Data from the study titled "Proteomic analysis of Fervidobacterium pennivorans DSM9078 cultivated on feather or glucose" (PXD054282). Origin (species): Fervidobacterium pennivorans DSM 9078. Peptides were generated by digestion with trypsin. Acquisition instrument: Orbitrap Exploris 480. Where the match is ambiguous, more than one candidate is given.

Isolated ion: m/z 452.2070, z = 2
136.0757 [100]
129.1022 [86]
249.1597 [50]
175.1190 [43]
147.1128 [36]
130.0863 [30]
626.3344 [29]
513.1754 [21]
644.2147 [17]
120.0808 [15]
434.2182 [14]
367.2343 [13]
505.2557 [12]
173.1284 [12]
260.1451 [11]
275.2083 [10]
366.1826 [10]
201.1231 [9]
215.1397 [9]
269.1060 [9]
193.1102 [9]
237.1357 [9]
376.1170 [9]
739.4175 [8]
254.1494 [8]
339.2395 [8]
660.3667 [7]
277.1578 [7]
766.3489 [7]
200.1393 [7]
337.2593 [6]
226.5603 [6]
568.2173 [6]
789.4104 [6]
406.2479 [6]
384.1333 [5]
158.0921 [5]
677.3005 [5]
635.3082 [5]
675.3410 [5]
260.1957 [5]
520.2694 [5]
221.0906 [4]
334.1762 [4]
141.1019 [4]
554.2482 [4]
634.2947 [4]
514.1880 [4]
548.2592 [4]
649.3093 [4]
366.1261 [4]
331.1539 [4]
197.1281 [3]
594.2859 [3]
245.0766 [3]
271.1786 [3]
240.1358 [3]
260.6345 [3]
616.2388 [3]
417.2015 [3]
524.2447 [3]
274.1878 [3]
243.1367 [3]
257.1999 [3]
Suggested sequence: HMDEMIK [high]
Elemental formula: C37H62N10O12S2
Cleavages seen: 6 of 6
Stretches of unproven order: none
Peak annotations: 147.1128 is y1 | 260.1957 is y2 | 635.3082 is y5 | 766.3489 is y6 | 269.1060 is b2 | 384.1333 is b3 | 513.1754 is b4 | 644.2147 is b5 | 129.1022 is y1-H2O | 130.0863 is y1-NH3 | 366.1261 is b3-H2O
Likely co-fragmented peptide: VHEIDQEAC[+57.0215]VR, charge 3, m/z 452.55; its peaks: 175.1190 is y1 | 237.1357 is b2 | 274.1878 is y2 | 434.2182 is y3 | 505.2557 is y4 | 594.2859 is b5 | 634.2947 is y5